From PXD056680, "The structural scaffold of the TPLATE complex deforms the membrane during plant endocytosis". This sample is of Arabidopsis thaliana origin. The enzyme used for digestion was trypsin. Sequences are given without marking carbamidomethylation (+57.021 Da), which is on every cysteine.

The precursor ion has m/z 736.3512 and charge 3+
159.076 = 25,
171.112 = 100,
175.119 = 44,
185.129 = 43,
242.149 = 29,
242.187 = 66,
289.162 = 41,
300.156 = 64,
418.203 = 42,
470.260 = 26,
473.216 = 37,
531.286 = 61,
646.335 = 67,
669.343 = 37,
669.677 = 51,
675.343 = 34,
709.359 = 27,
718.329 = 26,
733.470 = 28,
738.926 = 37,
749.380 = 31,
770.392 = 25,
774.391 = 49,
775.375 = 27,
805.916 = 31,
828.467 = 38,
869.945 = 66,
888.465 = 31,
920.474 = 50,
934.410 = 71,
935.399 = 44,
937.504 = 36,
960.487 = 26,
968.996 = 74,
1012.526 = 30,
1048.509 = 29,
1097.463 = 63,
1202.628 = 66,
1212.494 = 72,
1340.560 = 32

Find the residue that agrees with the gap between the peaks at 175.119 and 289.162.
gap=114.043; residue=asparagine (N); residue mass=114.043

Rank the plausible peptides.
GLEVAVANLQDYCNELENR
Match confidence: very high

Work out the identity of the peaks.
171.112 [b2] | 1212.494 [y9] | 934.410 [y7] | 300.156 [b3] | 1097.463 [y8] | 531.286 [y4] | 175.119 [y1] | 418.203 [y3] | 289.162 [y2] | 1340.560 [y10] | 242.149 [internal AVA] | 470.260 [b5]

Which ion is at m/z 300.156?
m/z 300.156: b3, the first 3 residues (GLE), charge 1+.

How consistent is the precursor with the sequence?
Error in ppm: -0.3 (calculated m/z 736.3514).